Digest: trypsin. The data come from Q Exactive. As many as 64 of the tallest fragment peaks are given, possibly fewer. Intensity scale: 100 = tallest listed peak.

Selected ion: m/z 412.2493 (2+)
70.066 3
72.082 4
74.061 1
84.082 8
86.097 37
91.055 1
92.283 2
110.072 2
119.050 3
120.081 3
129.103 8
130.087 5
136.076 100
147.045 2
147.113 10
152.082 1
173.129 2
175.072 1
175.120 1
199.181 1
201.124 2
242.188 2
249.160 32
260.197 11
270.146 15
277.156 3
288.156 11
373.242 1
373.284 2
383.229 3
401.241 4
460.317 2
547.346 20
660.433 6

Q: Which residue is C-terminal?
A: That is lysine (K).

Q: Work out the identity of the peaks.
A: y1 (147.11), y2 (260.20), y3 (373.28), y4 (460.32), y5 (547.35), y6 (660.43), b2 (277.16), y1-H2O (129.10), y1-NH3 (130.09), y2-H2O (242.19), a2 (249.16), internal LS-CO (173.13), internal SS (175.07), internal LS (201.12), internal LSS-H2O (270.15), internal LSS (288.16), internal LSSI (401.24), K-NH3 immonium (84.08), L/I immonium (86.10), Y immonium (136.08)

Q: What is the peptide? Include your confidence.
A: YLSSIIK
Confidence: 99%
Competing matches: none close

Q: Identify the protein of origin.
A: Rapid response to glucose protein 1 (FUG_LOCUS258014, A0A2H3GBQ9, Gibberella zeae), residues 61 to 67.

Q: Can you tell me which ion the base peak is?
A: The peak at m/z 136.076 comes from Y immonium, that is, the immonium ion of tyrosine.